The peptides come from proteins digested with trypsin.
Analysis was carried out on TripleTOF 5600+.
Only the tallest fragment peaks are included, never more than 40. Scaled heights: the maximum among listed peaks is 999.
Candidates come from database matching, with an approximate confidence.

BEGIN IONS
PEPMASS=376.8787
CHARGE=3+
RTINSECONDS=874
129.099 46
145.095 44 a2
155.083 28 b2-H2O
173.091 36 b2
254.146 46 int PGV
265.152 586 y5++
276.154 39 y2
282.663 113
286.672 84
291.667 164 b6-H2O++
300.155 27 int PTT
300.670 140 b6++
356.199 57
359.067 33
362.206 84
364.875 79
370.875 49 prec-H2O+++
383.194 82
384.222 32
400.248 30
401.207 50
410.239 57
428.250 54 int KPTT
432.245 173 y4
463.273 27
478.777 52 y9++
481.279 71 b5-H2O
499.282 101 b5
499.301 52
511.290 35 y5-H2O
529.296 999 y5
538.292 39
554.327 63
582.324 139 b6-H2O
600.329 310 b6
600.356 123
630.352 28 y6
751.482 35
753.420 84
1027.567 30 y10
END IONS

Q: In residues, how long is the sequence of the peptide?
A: Length: 11 residues.

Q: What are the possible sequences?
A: TAKPTTPGVEK (prob. 0.99)

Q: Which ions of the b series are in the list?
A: b2, b5 and b6.

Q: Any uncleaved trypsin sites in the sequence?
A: The peptide contains none.

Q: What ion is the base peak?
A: m/z 529.296 represents y5, namely the last 5 residues (PGVEK), charge 1+.

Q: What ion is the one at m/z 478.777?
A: The identity of the m/z 478.777 peak is y9++: the last 9 residues (KPTTPGVEK), charge 2+.